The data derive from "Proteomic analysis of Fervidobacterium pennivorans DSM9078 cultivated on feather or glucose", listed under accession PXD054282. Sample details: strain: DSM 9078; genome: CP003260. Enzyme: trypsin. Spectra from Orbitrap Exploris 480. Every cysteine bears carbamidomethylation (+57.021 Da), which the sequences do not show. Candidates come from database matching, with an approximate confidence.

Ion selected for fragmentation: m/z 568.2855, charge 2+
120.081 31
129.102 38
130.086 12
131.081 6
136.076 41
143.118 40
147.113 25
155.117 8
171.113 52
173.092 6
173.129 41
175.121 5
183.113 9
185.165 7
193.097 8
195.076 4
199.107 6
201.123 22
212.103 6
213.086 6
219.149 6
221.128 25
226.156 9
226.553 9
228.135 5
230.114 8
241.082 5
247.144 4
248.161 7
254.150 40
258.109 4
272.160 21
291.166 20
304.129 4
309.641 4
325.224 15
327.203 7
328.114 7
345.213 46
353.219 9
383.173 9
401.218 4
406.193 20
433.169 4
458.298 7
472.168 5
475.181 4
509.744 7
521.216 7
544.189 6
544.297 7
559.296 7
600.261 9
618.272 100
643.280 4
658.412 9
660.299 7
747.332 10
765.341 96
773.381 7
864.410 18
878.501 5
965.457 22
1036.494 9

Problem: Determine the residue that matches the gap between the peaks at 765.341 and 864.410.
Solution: Delta = 99.069; match: valine (V) (residue mass 99.068).

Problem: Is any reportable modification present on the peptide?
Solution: No modification to report.

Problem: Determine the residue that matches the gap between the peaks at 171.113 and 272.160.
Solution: Spacing 101.047 -> threonine (T), residue mass 101.048.

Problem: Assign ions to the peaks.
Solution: 147.113 y(1) | 291.166 y(3) | 406.193 y(4) | 521.216 y(5) | 618.272 y(6) | 309.641 y(6)^2 | 765.341 y(7) | 383.173 y(7)^2 | 864.410 y(8) | 965.457 y(9) | 1036.494 y(10) | 171.113 b(2) | 272.160 b(3) | 129.102 y(1)-H2O | 130.086 y(1)-NH3 | 600.261 y(6)-H2O | 747.332 y(7)-H2O | 509.744 y(10)-H2O^2 | 254.150 b(3)-H2O | 353.219 b(4)-H2O | 143.118 a(2) | 173.092 internal AT | 173.129 internal TV-CO | 183.113 internal TV-H2O | 201.123 internal TV | 213.086 internal PD | 219.149 internal VF-CO | 247.144 internal VF | 328.114 internal PDD | 472.168 internal PDDGS | 475.181 internal FPDD | 120.081 immonium F

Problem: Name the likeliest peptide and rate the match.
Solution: VATVFPDDGSK [99%]
Further peaks fit a co-eluting peptide: QEGYTVIPTK, charge 2, m/z 568.30; its peaks: 248.161 y(2) | 258.109 b(2) | 345.213 y(3) | 458.298 y(4) | 658.412 y(6) | 878.501 y(8)